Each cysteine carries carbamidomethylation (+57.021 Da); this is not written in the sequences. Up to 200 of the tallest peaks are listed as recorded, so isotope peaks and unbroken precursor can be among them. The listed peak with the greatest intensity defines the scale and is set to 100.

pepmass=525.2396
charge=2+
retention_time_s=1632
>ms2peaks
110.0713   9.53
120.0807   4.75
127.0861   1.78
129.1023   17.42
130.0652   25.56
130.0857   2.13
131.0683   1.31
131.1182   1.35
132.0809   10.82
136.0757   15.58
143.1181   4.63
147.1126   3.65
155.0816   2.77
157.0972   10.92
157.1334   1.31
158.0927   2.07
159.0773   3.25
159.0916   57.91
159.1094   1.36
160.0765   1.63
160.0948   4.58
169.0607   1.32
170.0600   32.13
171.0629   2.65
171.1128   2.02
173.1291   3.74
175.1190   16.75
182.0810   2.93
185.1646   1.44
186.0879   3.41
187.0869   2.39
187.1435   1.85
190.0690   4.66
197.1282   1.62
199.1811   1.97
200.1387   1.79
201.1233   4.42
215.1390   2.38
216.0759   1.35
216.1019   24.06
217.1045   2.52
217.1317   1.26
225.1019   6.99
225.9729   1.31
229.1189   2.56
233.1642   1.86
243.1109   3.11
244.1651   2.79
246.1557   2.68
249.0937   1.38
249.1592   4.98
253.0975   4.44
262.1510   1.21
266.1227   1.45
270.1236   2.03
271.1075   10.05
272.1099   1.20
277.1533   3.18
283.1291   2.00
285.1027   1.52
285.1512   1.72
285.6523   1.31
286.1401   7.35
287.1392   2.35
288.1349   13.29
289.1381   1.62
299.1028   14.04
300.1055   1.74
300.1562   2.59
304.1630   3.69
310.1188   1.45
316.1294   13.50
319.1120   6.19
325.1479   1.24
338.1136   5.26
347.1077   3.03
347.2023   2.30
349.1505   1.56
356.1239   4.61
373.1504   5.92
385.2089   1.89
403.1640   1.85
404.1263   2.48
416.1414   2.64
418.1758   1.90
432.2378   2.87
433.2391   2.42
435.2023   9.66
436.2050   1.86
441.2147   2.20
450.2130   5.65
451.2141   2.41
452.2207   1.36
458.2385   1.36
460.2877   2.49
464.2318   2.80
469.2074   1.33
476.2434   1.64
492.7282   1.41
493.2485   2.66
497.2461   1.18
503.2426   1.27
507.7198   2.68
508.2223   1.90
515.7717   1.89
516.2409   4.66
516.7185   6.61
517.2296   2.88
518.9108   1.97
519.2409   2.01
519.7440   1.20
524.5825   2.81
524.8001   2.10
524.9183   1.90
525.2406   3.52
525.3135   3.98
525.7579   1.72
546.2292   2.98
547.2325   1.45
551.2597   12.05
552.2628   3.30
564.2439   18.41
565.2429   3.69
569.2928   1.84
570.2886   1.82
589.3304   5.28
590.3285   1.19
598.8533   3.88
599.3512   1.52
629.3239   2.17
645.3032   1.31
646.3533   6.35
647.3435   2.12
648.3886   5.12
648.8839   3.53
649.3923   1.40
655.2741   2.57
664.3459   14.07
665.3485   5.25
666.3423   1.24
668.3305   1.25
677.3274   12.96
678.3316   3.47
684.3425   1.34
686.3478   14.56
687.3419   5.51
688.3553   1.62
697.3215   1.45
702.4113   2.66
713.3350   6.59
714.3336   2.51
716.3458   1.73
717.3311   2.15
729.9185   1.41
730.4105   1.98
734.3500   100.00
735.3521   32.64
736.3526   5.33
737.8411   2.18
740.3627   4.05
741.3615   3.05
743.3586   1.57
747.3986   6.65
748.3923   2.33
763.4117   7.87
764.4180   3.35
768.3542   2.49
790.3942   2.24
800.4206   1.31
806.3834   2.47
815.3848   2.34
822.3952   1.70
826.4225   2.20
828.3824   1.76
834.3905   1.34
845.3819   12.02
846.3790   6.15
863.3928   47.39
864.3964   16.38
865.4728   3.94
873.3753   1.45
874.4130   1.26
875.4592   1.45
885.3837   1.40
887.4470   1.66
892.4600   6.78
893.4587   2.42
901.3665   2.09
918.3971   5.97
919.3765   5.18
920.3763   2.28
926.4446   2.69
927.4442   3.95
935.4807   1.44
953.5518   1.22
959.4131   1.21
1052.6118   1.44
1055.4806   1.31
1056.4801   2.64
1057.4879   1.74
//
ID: WEGIEMER
Certainty: firm, 99%
Modified residues: none
Formula: C45H68N12O15S
Observed mass: 1048.465 Da
Annotated peaks: 143.12 int. GI-CO | 158.09 y1-NH3 | 159.09 immonium W | 160.09 immonium W isotope | 171.11 int. GI | 175.12 y1 | 288.13 a2 | 289.14 a2 isotope | 300.16 int. EGI | 304.16 y2 | 316.13 b2 | 373.15 b3 | 418.18 y3-NH3 | 435.20 y3 | 436.21 y3 isotope | 525.24 precursor(2+) | 546.23 y4-H2O | 547.23 y4-H2O isotope | 564.24 y4 | 565.24 y4 isotope | 677.33 y5 | 678.33 y5 isotope | 716.35 y6-H2O | 734.35 y6 | 735.35 y6 isotope | 736.35 y6 2nd isotope | 845.38 y7-H2O | 846.38 y7-H2O isotope | 863.39 y7 | 864.40 y7 isotope
Another precursor seems to contribute: GQYILSVDR (2+), giving 186.09 b2 | 349.15 b3 | 476.24 y4 | 589.33 y5 | 702.41 y6 | 865.47 y7

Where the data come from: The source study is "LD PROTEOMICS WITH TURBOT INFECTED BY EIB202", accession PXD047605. This one is from Scophthalmus maximus. Experimental condition: material: liver lipid droplets; time: 48 hours post-injection; treatment: PBS injection (control). Protease: trypsin. The spectra come from Q Exactive HF, and fragmentation was by HCD.